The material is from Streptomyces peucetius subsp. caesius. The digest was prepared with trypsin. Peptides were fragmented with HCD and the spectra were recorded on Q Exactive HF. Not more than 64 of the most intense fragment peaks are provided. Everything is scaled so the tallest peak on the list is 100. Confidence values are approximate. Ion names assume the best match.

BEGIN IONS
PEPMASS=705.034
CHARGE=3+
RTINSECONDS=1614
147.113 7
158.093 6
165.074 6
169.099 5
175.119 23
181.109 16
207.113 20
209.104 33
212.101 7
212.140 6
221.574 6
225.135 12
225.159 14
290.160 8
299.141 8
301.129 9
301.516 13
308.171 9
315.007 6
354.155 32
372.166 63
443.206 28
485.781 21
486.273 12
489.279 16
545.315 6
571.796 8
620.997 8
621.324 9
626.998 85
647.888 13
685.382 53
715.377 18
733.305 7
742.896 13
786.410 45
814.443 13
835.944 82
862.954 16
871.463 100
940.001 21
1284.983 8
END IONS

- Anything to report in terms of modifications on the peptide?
  No, none to report.

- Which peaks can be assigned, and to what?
  175.119 is y1 +R; 489.279 is y5; 715.377 is y7 +PE; 814.443 is y8 +V; 485.781 is y9++ +R; 571.796 is y11++ +GD; 685.382 is y13++ +KV; 742.896 is y14++ +D; 786.410 is y15++ +S; 835.944 is y16++ +V; 871.463 is y17++ +A; 940.001 is y18++ +H; 626.998 is y18+++; 372.166 is b3 +AYH; 443.206 is b4 +A; 158.093 is y1-NH3; 862.954 is y17-NH3++; 354.155 is b3-H2O; 207.113 is a2; 181.109 is internal HA-CO; 209.104 is internal HA; 301.129 is internal YH; 308.171 is internal HAV

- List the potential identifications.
  AYHAVSDKVGDRVPESVAGR
Probability: 99%